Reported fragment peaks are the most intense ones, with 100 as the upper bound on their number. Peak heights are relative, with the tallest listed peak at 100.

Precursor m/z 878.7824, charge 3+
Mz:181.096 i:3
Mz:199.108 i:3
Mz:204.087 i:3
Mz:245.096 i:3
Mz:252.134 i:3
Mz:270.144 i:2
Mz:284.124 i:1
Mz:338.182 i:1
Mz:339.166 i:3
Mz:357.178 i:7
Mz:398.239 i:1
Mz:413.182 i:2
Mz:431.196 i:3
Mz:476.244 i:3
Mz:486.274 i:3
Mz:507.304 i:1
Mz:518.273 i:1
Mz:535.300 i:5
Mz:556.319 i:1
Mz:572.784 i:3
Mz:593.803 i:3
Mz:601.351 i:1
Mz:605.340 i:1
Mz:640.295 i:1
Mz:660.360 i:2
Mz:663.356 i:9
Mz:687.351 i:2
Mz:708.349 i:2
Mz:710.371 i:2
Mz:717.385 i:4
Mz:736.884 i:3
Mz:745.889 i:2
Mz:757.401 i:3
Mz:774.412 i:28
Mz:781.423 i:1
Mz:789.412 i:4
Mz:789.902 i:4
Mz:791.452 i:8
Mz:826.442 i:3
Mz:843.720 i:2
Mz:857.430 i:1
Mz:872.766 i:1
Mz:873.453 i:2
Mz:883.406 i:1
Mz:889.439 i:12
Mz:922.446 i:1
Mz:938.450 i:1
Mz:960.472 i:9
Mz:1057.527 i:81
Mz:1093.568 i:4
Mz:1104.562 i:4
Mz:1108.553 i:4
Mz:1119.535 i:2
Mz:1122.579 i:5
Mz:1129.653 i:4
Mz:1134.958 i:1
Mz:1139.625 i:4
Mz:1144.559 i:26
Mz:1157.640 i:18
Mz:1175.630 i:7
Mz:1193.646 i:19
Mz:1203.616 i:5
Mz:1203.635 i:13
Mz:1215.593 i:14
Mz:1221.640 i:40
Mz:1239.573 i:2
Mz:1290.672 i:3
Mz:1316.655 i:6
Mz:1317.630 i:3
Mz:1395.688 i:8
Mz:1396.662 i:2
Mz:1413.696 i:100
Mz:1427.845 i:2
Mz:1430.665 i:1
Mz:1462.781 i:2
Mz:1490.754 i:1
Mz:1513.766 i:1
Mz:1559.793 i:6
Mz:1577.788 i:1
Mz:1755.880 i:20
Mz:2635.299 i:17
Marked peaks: 476.244 (y4+) | 660.360 (y6+ +LA) | 717.385 (y7+ +G) | 774.412 (y8+ +G) | 889.439 (y9+ +D) | 960.472 (y10+ +A) | 1057.527 (y11+ +P) | 1144.559 (y12+ +S) | 572.784 (y12++) | 1215.593 (y13+ +A) | 1316.655 (y14+ +T) | 1413.696 (y15+ +P) | 922.446 (y19++) | 398.239 (b4+) | 535.300 (b5+ +H) | 663.356 (b6+ +Q) | 791.452 (b7+ +K) | 518.273 (b9++ +PM(ox)) | 1122.579 (b10+ +S) | 1221.640 (b11+ +V) | 710.371 (b13++ +PT) | 745.889 (b14++ +A) | 1577.788 (b15+ +S) | 789.412 (b15++) | 873.453 (b17++ +PA) | 1395.688 (y15-H2O+) | 1396.662 (y15-NH3+) | 1104.562 (b10-H2O+) | 1157.640 (b11-CH4SO+) | 1203.635 (b11-H2O+) | 736.884 (b14-H2O++) | 1559.793 (b15-H2O+) | 507.304 (a5+) | 1193.646 (a11+) | 872.766 (parent-H2O+++) | 181.096 (internal PT-H2O) | 199.108 (internal PT) | 245.096 (internal PM(ox)) | 252.134 (internal PTA-H2O) | 270.144 (internal PTA) | 284.124 (internal PAD) | 357.178 (internal PTAS) | 431.196 (internal PM(ox)SV)
Best match: IGINHQKPM(ox)SVPTASPADGGLASVDR, probability 0.99
PTMs: oxidation on M9
Elemental formula: C111H184N34O38S
Intensity explained: 79%
Protein's organism: Sordaria macrospora
Precursor neutral mass: 2633.325 Da

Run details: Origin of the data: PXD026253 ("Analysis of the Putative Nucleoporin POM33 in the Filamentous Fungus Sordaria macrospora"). Sample species: Sordaria macrospora. Sample conditions: material: mycelium; medium: biomalt maize medium (BMM), liquid; time: 3 days growth; extract: anti-TagRFP-T pulldown, in-gel tryptic digest. Digestion was done with trypsin. These spectra were measured on Q Exactive HF. Charge deconvolution was applied to those fragments whose charge was readable.